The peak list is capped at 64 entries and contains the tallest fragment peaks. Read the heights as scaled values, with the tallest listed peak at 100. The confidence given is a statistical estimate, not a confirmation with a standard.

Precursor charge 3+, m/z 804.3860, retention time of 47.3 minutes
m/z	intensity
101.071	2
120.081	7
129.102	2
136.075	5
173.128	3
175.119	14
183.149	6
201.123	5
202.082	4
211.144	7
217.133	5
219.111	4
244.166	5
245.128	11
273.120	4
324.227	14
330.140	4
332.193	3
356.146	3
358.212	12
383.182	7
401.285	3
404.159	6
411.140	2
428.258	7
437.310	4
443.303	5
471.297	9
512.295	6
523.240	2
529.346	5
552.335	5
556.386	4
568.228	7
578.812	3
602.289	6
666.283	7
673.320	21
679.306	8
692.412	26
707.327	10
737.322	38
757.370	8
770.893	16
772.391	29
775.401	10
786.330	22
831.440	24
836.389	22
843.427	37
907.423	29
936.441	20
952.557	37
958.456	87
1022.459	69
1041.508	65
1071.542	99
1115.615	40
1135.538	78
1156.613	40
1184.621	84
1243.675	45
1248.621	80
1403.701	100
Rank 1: SNQPLSEDHC[Carbamidomethyl]QYFLYQILR [0.99]
Modifications: carbamidomethylation on C10
Calculated monoisotopic mass: 2410.1376 Da
Precursor mass error: -0.6 ppm
Bond coverage: 12 of 18
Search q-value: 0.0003
From protein: Mitogen-activated protein kinase (PPAR00522_LOCUS16205, A0A7S0VBZ4)
Protein positions: 139-157
Precursor neutral mass: 2410.136 Da
Residues the ladder does not order: S1-N2, P4-L5, S6-D8, F13-L14
Annotated peaks:
| m/z | ion |
|---|---|
| 101.07 | imm Q |
| 120.08 | imm F |
| 136.08 | imm Y |
| 175.12 | y1 |
| 202.08 | b2 |
| 330.14 | b3 |
| 401.29 | y3 |
| 529.35 | y4 |
| 679.31 | internal-PLSEDH |
| 692.41 | y5 |
| 770.89 | y11++ |
| 936.44 | y14++ |
| 952.56 | y7 |
| 1041.51 | y16++ |
| 1115.62 | y8 |
| 1243.68 | y9 |
| 1403.70 | y10 |
Probably mixed in: FPILLDAVASEM[Oxidation]QR [z=2] - b2 245.13, b3 358.21, b4 471.30, y5 666.28, y6 737.32, y7 836.39, y8 907.42, y9 1022.46, y10 1135.54, y11 1248.62

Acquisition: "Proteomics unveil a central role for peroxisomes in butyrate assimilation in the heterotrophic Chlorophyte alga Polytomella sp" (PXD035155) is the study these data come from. Sample source (organism): Polytomella sp. SAG 198.80. Experimental condition: strain: SAG 198.80; material: cells; medium: HBP medium with butyrate (1 gC/L); time: exponential growth phase. Digestion was done with trypsin. Acquired on Q Exactive HF.